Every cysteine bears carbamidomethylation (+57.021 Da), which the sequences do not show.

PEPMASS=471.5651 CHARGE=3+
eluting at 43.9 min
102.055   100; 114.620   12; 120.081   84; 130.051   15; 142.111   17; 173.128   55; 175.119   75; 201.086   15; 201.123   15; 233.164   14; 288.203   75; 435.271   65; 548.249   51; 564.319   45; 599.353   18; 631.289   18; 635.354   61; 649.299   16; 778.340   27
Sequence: RFEDTEAEFIR (confidence 99%)
Formula: C62H93N17O21; Theoretical neutral mass: 1411.6732 Da; Precursor mass error: +0.2 ppm; Explained intensity: 81%; Cleavages seen: 7 of 10; Precursor neutral mass: 1411.673 Da
Peak assignments:
102.055   100 = immonium E; 114.620   12 = ?; 120.081   84 = immonium F; 130.051   15 = ?; 142.111   17 = ?; 173.128   55 = ?; 175.119   75 = y1; 201.086   15 = EA internal; 201.123   15 = ?; 233.164   14 = ?; 288.203   75 = y2; 435.271   65 = y3; 548.249   51 = b4; 564.319   45 = y4; 599.353   18 = ?; 631.289   18 = b5-H2O; 635.354   61 = y5; 649.299   16 = b5; 778.340   27 = b6

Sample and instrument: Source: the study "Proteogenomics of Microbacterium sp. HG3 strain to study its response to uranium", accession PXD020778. The sample comes from Microbacterium sp. Sample conditions: strain: HG3. The sample was digested using trypsin. Instrument used: Q Exactive HF.